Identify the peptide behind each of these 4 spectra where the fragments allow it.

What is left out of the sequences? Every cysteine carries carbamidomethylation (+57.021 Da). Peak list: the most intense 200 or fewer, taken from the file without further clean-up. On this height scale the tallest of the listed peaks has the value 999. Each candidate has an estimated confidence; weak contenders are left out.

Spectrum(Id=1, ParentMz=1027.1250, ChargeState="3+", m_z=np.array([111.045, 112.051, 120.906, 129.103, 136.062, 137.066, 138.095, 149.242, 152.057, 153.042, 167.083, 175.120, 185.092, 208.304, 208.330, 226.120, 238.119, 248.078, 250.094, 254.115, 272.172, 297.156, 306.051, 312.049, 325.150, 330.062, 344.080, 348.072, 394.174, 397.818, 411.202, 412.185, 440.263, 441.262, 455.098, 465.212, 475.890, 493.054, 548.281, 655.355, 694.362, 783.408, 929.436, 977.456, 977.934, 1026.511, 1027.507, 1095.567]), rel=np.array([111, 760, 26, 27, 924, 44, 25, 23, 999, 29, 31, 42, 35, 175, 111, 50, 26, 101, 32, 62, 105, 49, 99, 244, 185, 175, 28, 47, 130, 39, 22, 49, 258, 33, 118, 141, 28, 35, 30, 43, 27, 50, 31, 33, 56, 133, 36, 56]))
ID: [-17.0265]-QAAASASSATTQAATPSASSSS[+79.9663]PTNGASQPAPR (confidence 0.40) / [-17.0265]-QAAASASSATTQAAT[+79.9663]PSASSSSPTNGASQPAPR (confidence 0.10) / [-17.0265]-QAAASASSATTQAATPSASSS[+79.9663]SPTNGASQPAPR (confidence 0.10) / [-17.0265]-QAAASASSATTQAATPSASS[+79.9663]SSPTNGASQPAPR (confidence 0.10)
The peaks do not settle the modification site.
Assigned peaks for the first candidate:
y1	175.120
a3	226.120
b3	254.115
y2	272.172
a4	297.156
b4	325.150
b5-H2O	394.174
b5	412.185
y4	440.263
y4 iso1	441.262
b6-H2O	465.212
y11++	548.281
y6	655.355
y8	783.408
y11	1095.567

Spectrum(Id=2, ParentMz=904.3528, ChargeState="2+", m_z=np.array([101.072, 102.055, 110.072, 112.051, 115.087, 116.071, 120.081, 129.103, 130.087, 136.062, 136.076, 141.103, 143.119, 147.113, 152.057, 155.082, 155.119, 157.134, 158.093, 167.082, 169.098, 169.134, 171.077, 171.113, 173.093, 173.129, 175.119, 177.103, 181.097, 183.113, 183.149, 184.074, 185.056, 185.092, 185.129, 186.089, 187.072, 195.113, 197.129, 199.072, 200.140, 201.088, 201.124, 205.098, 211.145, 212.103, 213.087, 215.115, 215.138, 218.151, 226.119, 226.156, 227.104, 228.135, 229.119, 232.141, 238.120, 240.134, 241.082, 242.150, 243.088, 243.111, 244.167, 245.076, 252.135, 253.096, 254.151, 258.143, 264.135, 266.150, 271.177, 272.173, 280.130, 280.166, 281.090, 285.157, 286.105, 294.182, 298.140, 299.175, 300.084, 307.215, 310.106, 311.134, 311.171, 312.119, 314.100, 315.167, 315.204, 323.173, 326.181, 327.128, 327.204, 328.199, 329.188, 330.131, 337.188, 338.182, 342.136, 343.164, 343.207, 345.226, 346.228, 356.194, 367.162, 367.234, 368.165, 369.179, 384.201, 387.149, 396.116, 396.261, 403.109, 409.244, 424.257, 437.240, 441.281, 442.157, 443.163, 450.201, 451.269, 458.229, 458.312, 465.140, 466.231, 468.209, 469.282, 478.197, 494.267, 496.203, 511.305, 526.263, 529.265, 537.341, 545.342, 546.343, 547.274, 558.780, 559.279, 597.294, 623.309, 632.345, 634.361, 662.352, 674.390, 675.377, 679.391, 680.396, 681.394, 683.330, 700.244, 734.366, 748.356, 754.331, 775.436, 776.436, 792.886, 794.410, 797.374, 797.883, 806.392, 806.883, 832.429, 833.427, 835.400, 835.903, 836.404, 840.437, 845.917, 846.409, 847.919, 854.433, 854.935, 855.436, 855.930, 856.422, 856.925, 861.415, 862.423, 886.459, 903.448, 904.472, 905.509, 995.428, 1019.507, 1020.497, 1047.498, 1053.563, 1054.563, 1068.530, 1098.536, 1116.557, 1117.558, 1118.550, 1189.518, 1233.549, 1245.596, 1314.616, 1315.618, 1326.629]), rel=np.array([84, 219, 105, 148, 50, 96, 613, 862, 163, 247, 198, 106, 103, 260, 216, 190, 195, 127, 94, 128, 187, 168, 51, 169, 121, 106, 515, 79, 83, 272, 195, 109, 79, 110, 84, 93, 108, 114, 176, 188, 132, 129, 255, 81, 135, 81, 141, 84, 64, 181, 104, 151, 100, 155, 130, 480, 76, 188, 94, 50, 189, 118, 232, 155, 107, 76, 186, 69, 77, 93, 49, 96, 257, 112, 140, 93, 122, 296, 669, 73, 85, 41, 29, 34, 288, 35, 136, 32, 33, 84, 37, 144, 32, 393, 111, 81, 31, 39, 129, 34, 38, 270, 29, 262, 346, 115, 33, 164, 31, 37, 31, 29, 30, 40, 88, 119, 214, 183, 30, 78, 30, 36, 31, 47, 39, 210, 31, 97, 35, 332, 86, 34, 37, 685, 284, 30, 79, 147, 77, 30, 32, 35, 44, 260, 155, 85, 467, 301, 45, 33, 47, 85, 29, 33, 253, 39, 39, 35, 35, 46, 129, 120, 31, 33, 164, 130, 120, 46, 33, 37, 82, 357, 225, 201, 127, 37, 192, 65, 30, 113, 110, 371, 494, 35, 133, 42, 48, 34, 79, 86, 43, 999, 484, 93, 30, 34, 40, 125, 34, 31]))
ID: S[+79.9663]LDS[+79.9663]EPDETESLLGR (confidence 0.99)
Modified residues: phosphorylation on S1 and phosphorylation on S4
Matched intensity: 24%
Backbone bonds with an ion: 12 of 14
Organism: Neurospora crassa
Assigned peaks:
immonium E	102.055
y1-NH3	158.093
y1	175.119
b2-H3PO4	183.113
y2-NH3	215.115
y2	232.141
a2	253.096
b2	281.090
b3-H3PO4	298.140
y3-NH3	328.199
y3	345.226
y3 iso1	346.228
b3	396.116
y4-NH3	441.281
y4	458.312
b4-H3PO4	465.140
y5	545.342
y5 iso1	546.343
y10++	558.780
y10++ iso1	559.279
y11++	623.309
y6	674.390
y7	775.436
y7 iso1	776.436
y8-H2O	886.459
y9	1019.507
y10-H2O	1098.536
y10	1116.557
y10 iso1	1117.558
y11	1245.596
y12-H3PO4	1314.616
y12-H3PO4 iso1	1315.618

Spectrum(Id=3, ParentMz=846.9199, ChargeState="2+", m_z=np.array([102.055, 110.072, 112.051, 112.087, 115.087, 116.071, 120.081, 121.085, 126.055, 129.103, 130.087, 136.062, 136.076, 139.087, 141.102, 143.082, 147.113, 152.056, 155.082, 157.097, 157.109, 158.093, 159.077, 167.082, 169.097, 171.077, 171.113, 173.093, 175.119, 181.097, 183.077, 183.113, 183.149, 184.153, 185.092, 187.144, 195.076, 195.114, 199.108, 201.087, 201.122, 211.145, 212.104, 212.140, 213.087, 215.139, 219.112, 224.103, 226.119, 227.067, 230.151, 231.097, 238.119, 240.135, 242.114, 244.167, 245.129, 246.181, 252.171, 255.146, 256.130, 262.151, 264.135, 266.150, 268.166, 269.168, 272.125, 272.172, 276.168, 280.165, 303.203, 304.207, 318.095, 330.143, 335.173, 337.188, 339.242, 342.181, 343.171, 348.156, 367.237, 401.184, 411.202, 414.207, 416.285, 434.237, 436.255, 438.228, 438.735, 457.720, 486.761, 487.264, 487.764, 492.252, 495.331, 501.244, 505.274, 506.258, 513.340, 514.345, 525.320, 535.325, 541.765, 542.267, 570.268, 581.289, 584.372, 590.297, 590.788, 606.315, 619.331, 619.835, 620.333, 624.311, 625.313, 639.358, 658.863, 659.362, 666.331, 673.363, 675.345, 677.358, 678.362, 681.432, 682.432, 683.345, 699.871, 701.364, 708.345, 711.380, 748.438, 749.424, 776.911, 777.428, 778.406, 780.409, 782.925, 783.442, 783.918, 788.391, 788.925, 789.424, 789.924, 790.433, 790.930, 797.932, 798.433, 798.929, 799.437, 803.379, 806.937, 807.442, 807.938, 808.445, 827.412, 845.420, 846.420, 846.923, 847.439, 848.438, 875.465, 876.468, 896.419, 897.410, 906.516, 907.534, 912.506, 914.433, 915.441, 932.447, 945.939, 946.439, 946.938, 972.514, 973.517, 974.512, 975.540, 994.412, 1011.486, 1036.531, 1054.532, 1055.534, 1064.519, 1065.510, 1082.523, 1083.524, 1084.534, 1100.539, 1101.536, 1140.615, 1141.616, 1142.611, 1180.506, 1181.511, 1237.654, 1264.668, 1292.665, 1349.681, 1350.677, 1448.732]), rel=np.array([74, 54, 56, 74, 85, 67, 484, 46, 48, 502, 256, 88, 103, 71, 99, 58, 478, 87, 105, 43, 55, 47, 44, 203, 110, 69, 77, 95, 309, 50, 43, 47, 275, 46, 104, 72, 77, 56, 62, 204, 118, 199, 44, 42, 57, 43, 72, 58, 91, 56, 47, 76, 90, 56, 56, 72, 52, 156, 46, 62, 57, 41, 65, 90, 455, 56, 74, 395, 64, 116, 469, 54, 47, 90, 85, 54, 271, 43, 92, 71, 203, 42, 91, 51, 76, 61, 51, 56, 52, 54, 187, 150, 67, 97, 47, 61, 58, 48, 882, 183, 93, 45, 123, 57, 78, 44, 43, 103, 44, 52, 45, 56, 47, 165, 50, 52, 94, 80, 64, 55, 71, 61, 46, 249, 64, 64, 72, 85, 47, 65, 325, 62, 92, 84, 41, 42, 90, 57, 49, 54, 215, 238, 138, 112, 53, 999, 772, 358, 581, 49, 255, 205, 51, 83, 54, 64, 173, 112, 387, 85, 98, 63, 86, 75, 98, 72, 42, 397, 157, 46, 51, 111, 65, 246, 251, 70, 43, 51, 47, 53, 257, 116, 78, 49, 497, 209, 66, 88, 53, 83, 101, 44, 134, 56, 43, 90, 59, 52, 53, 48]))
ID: RGEASSISGS[+79.9663]PAPLGVK (confidence 0.50) / RGEASSIS[+79.9663]GSPAPLGVK (confidence 0.40) / RGEASS[+79.9663]ISGSPAPLGVK (confidence 0.10)
The peaks do not settle the modification site.
Organism: Neurospora crassa
Assigned peaks for the first candidate:
immonium E	102.055
immonium R-NH3	112.087
y1-H2O	129.103
y1-NH3	130.087
y1	147.113
y2	246.181
internal PAP	266.150
internal PLG	268.166
internal PLG iso1	269.168
y3	303.203
y3 iso1	304.207
b3	343.171
internal PLGV	367.237
b4	414.207
y4	416.285
internal PAPLG	436.255
b10-H3PO4++	457.720
b5	501.244
y5	513.340
y5 iso1	514.345
internal PAPLGV	535.325
b12-H3PO4++	541.765
b12-H3PO4++ iso1	542.267
b6-H2O	570.268
y6	584.372
b13-H3PO4++	590.297
a7	673.363
b15-H3PO4++	675.345
y7	681.432
y7 iso1	682.432
b7-H2O	683.345
b7	701.364
b8	788.391
parent-H3PO4++	797.932
parent-H3PO4++ iso1	798.433
parent-H3PO4++ iso2	798.929
parent-H3PO4++ iso3	799.437
b9-H2O	827.412
parent++	846.923
b10-H3PO4	914.433
b10-H3PO4 iso1	915.441
b10-H2O	994.412
b11-H3PO4	1011.486
b12-H3PO4	1082.523
b12-H3PO4 iso1	1083.524
b12-H3PO4 iso2	1084.534
b12	1180.506
b12 iso1	1181.511
b14-H3PO4	1292.665
b15-H3PO4	1349.681
y14	1350.677
b16-H3PO4	1448.732

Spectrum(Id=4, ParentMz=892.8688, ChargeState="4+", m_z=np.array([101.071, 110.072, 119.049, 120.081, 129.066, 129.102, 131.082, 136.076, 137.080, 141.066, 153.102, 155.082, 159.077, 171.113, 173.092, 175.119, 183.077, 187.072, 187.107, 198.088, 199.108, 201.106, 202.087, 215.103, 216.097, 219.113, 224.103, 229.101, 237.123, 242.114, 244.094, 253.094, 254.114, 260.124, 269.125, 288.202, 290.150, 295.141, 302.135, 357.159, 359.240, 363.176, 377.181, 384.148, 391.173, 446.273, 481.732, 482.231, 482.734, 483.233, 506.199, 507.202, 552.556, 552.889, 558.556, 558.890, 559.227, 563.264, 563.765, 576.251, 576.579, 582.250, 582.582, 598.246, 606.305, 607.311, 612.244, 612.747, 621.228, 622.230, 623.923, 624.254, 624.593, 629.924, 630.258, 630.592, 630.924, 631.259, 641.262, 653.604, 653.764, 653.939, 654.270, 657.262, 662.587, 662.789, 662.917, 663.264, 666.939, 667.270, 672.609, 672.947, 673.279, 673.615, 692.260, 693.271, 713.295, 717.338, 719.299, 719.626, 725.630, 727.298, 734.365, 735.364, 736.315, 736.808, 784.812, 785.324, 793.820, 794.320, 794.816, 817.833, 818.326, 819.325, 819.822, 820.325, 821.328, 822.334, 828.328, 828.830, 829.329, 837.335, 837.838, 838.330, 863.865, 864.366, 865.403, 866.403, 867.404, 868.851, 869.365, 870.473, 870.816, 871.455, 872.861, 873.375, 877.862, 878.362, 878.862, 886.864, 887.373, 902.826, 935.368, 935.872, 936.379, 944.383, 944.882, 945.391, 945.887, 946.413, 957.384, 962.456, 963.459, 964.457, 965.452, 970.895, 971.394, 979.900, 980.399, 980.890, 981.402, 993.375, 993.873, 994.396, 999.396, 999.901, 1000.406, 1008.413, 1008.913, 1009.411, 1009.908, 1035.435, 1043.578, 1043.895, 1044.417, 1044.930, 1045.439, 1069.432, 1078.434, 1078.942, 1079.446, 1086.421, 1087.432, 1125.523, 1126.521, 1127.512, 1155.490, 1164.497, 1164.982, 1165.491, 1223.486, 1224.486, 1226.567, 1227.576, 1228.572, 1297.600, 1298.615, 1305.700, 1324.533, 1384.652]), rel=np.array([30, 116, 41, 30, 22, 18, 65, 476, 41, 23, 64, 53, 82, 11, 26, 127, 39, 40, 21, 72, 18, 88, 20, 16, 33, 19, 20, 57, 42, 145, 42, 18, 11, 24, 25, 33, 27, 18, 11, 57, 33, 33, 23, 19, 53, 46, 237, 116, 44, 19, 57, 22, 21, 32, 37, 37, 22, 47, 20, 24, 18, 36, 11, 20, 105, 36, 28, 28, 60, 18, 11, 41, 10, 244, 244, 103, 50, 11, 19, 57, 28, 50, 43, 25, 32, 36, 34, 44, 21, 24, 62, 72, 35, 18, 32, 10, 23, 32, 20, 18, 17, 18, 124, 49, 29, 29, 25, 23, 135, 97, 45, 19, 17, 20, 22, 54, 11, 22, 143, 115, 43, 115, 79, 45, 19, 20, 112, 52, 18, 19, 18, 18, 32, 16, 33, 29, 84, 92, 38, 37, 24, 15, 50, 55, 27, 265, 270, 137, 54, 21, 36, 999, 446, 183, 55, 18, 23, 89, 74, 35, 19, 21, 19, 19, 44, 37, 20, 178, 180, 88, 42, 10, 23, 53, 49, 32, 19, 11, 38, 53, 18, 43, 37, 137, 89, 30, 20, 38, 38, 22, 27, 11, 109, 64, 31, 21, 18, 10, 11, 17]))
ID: [+42.0106]-S[+79.9663]AAHDDAQHEHTFDSVDAGASATYPMQCSALR (confidence 0.99)
Modified residues: acetylation on the N-terminus and phosphorylation on S1
Matched intensity: 66%
Backbone bonds with an ion: 13 of 31
Organism: Neurospora crassa
Assigned peaks:
immonium Q	101.071
immonium H	110.072
immonium F	120.081
internal AG	129.066
internal AS-CO	131.082
immonium Y	136.076
immonium Y iso1	137.080
internal AS-H2O	141.066
internal AT-H2O	155.082
internal AS	159.077
internal AT	173.092
y1	175.119
b2-H3PO4	183.077
internal DA	187.072
internal SV	187.107
internal GAS-H2O	198.088
internal PM-CO	201.106
internal VD	215.103
internal GAS	216.097
internal PM	229.101
internal SAT-H2O	242.114
internal DAG	244.094
internal HD	253.094
b3-H3PO4	254.114
internal SAT	260.124
y2	288.202
y5-NH3++	295.141
internal DSV	302.135
internal PMQ	357.159
y3	359.240
b4-H3PO4	391.173
y4	446.273
y8++	481.732
y8++ iso1	482.231
y8++ iso2	482.734
y8++ iso3	483.233
b5-H3PO4	506.199
b5-H3PO4 iso1	507.202
y9++	563.264
y9++ iso1	563.765
y5	606.305
y5 iso1	607.311
b11-H3PO4++	612.244
b11-H3PO4++ iso1	612.747
b6-H3PO4	621.228
b6-H3PO4 iso1	622.230
b17+++	662.587
b17+++ iso1	662.917
b7-H3PO4	692.260
y6-NH3	717.338
y6	734.365
y6 iso1	735.364
b14-H3PO4++	793.820
b14-H3PO4++ iso1	794.320
b14-H3PO4++ iso2	794.816
b8-H3PO4	820.325
b8-H3PO4 iso1	821.328
b15-H3PO4++	837.335
b15-H3PO4++ iso1	837.838
y7	865.403
y7 iso1	866.403
y7 iso2	867.404
b16-H3PO4++	886.864
b16-H3PO4++ iso1	887.373
b17-H3PO4++	944.383
b17-H3PO4++ iso1	944.882
b17-H3PO4++ iso2	945.391
b17-H3PO4++ iso3	945.887
b9-H3PO4	957.384
y8	962.456
y8 iso1	963.459
y8 iso2	964.457
y8 iso3	965.452
b18-H3PO4++	979.900
b18-H3PO4++ iso1	980.399
b17++	993.375
b17++ iso1	993.873
b19-H3PO4++	1008.413
b19-H3PO4++ iso1	1008.913
b19-H3PO4++ iso2	1009.411
b19-H3PO4++ iso3	1009.908
b10-H3PO4	1086.421
b10-H3PO4 iso1	1087.432
y9	1125.523
y9 iso1	1126.521
b11-H3PO4	1223.486
b11-H3PO4 iso1	1224.486
y10	1226.567
y10 iso1	1227.576
y10 iso2	1228.572
y11	1297.600
b12-H3PO4	1324.533
y12	1384.652

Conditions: Material from Neurospora crassa was analysed. Digestion enzyme: trypsin. MS instrument: Q Exactive.